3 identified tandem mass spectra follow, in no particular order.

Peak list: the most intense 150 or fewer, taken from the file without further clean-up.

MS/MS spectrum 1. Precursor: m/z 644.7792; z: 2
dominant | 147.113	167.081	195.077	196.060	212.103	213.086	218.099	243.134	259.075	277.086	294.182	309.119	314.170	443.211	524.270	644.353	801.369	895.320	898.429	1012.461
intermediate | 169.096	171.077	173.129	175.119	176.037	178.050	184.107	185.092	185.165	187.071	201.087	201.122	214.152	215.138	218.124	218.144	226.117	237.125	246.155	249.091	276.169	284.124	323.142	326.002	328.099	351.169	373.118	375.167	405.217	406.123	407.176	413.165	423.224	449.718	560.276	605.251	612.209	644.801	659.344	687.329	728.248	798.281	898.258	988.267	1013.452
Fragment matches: y1 147.11, y2 294.18, y3 423.22, y4 524.27, y5 687.33, y6 801.37, y7 898.43, y7++ 449.72, y8 1012.46, b2 277.09, y2-H2O 276.17, y3-H2O 405.22, b2-CH4SO 213.09, b2-H2O 259.08, b3-H2O 373.12, a2 249.09, int PNY 375.17, int PNYTE 605.25
Top hit: EM(+15.99)NPNYTEFK
Estimated confidence: firm
Monoisotopic mass: 1287.5442 Da; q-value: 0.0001

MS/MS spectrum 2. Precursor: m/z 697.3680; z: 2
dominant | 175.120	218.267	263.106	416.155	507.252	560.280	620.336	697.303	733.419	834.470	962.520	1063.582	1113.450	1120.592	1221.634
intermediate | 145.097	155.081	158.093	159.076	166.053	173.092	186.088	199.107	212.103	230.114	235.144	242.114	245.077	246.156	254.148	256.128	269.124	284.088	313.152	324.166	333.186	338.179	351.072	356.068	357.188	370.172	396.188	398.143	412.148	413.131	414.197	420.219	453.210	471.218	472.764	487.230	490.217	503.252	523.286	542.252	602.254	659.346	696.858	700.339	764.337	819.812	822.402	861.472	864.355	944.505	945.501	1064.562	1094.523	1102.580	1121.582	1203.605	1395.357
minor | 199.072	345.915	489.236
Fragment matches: y1 175.12, y3 333.19, y4 420.22, y5 507.25, y6 620.34, y7 733.42, y8 834.47, y9 962.52, y10 1063.58, y11 1120.59, y12 1221.63, b2 173.09, y1-NH3 158.09, y5-H2O 489.24, y5-NH3 490.22, y9-H2O 944.51, y9-NH3 945.50, y9-H2O++ 472.76, y10-H2O++ 523.29, y11-H2O 1102.58, b2-H2O 155.08, b3-H2O 256.13, b4-H2O 313.15, b5-H2O 414.20, b6-H2O 542.25, a2 145.10, int TG 159.08, int TQ-H2O 212.10, int TQ 230.11
Top hit: ATTGTQTLLSSGTR
Estimated confidence: firm
Monoisotopic mass: 1392.7209 Da; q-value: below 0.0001; Protein's organism: Homo sapiens

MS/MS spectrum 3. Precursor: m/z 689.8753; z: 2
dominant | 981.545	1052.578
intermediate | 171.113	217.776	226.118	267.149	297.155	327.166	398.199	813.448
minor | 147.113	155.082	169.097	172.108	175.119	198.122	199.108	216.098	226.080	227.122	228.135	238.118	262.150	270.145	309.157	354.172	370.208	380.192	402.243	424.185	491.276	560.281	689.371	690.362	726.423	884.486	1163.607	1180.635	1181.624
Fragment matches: y1 175.12, y7 726.42, y8 813.45, y9 884.49, y10 981.55, y10++ 491.28, y11 1052.58, y12 1180.64, b2 199.11, b3 327.17, b4 398.20, y12-NH3 1163.61, b3-H2O 309.16, b4-H2O 380.19, a2 171.11, a4 370.21, int GP 155.08, int AP 169.10, int PQ-CO 198.12, int PQ 226.12, int NL 228.14, int PQA 297.16, int PQ M+1 227.12
Top hit: TPQAPASANLVGPR
Estimated confidence: firm
Monoisotopic mass: 1377.7365 Da; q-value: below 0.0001; Protein's organism: Homo sapiens

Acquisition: The sample is from Homo sapiens. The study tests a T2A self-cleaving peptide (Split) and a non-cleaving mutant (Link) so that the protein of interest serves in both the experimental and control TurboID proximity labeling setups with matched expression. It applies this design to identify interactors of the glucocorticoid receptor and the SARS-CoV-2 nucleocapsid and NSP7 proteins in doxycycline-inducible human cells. Proteolysis was carried out with trypsin. The experiment used Q Exactive HF as its mass spectrometer. Charge deconvolution was applied to those fragments whose charge was readable.